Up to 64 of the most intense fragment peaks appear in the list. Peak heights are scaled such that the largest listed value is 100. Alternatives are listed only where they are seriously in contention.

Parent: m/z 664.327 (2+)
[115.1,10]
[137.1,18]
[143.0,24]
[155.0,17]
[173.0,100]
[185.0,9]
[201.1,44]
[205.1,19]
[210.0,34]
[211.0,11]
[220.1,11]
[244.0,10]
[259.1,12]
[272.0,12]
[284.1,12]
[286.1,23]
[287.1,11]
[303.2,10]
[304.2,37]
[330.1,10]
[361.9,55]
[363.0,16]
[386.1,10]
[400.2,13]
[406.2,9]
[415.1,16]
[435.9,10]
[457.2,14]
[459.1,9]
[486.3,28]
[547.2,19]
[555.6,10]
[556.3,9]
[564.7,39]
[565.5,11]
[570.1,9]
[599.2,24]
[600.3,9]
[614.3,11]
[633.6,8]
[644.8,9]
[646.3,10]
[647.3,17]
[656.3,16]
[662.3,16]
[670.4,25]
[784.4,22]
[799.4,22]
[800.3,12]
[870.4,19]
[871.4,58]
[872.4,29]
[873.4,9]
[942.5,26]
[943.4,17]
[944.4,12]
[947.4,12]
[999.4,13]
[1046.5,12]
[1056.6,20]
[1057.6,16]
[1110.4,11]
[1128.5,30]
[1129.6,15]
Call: AAENASNALAETR[Label:13C(6)15N(4)]
Estimated probability: 99%
PTMs: a heavy SILAC label on R13 | Elemental formula: C46[13C]6H88N14[15N]4O22 | Share of listed intensity explained: 33% | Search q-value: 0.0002 | Source protein: Chromatin-remodeling ATPase INO80 (INO80, P53115)
Identified fragments: [(185.0, "y1 +R[Label:13C(6)15N(4)]"), (286.1, "y2 +T"), (415.1, "y3 +E"), (486.3, "y4 +A"), (599.2, "y5 +L"), (670.4, "y6 +A"), (784.4, "y7 +N"), (871.4, "y8 +S"), (942.5, "y9 +A"), (1056.6, "y10 +N"), (143.0, "b2 +AA"), (272.0, "b3 +E"), (386.1, "b4 +N"), (457.2, "b5 +A"), (115.1, "a2"), (244.0, "a3"), (600.3, "y5 isotope"), (872.4, "y8 isotope"), (943.4, "y9 isotope"), (1057.6, "y10 isotope")]

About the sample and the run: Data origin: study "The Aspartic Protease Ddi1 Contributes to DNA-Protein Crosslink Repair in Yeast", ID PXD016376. Sample origin: Saccharomyces cerevisiae. Sample details: material: chromatin fraction. Digest: trypsin. Fragmentation by HCD; spectra measured on Orbitrap Fusion. Low-resolution MS/MS; allow 0.5 m/z on fragment masses.